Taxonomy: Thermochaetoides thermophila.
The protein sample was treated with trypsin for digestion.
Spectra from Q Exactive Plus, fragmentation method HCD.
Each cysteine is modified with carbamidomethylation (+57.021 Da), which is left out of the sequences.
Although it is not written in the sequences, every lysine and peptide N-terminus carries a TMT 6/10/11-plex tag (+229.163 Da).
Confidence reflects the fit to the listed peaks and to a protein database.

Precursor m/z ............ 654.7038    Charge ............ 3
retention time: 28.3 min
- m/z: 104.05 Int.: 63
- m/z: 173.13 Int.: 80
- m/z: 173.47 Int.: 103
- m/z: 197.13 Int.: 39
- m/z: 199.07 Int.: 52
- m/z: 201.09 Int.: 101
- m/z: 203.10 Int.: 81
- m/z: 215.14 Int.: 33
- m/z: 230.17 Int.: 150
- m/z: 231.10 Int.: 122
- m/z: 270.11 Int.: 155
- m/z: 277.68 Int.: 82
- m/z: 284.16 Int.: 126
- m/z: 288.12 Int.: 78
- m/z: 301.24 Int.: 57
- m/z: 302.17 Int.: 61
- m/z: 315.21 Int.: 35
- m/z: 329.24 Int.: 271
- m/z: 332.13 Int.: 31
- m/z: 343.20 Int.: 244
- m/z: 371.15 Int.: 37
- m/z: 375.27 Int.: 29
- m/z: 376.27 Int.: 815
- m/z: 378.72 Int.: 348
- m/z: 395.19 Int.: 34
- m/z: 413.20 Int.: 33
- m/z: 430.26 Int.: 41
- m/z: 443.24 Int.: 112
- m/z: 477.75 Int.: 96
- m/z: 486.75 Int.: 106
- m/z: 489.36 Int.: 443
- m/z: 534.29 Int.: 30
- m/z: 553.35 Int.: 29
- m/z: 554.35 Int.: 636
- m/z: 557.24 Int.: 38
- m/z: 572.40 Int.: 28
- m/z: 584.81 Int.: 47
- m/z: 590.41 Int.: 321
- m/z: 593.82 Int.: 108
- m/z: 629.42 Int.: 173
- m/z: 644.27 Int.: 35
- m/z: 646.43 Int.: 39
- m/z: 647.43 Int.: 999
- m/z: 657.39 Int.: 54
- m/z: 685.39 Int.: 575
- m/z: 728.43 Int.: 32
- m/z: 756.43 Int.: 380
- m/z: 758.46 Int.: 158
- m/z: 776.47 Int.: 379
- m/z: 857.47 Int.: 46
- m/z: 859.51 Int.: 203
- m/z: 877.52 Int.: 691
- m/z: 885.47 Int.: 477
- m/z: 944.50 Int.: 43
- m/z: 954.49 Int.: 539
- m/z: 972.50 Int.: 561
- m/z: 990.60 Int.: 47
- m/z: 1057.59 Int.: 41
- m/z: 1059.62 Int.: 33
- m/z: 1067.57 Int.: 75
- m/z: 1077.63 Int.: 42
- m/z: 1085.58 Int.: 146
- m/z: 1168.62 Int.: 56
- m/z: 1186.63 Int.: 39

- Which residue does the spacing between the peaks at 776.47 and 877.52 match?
  The match is threonine (T): gap 101.05, residue mass 101.05.

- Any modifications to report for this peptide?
  No, there is none to report.

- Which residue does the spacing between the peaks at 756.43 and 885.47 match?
  Here the gap is 129.04, a match for glutamate (E) with its residue mass of 129.04.

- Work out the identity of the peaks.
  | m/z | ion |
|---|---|
| 376.27 | y1 +K |
| 489.36 | y2 +L |
| 590.41 | y3 +T |
| 647.43 | y4 +G |
| 776.47 | y5 +E |
| 877.52 | y6 +T |
| 990.60 | y7 +I |
| 1077.63 | y8 +S |
| 329.24 | b1 +V |
| 554.35 | b3 +PQ |
| 685.39 | b4 +M |
| 756.43 | b5 +A |
| 885.47 | b6 +E |
| 972.50 | b7 +S |
| 1085.58 | b8 +I |
| 1186.63 | b9 +T |
| 572.40 | y3-H2O |
| 629.42 | y4-H2O |
| 315.21 | y4-H2O 2+ |
| 758.46 | y5-H2O |
| 859.51 | y6-H2O |
| 430.26 | y6-H2O 2+ |
| 1059.62 | y8-H2O |
| 954.49 | b7-H2O |
| 1067.57 | b8-H2O |
| 1168.62 | b9-H2O |
| 301.24 | a1 |
| 657.39 | a4 |
| 728.43 | a5 |
| 857.47 | a6 |
| 944.50 | a7 |
| 1057.59 | a8 |
| 197.13 | int(IT-H2O) |
| 201.09 | int(AE) |
| 203.10 | int(TE-CO) |
| 215.14 | int(IT) |
| 231.10 | int(TE) |
| 270.11 | int(AES-H2O) |
| 284.16 | int(SIT-H2O) |
| 288.12 | int(AES) |
| 302.17 | int(SIT) |
| 332.13 | int(MAE) |
| 557.24 | int(PQMAE) |
| 644.27 | int(PQMAES) |
| 104.05 | immonium M |
| 230.17 | intact tag |

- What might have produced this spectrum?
  VPQMAESITEGTLK
Assignment confidence: 99%
Next best: none close

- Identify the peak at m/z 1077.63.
  For m/z 1077.63, the assignment is y8: the last 8 residues (SITEGTLK), charge 1+.

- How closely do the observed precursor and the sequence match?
  Theory gives m/z 654.7042; the error is then -0.7 ppm.

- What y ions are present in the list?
  y1, y2, y3, y4, y5, y6, y7 and y8.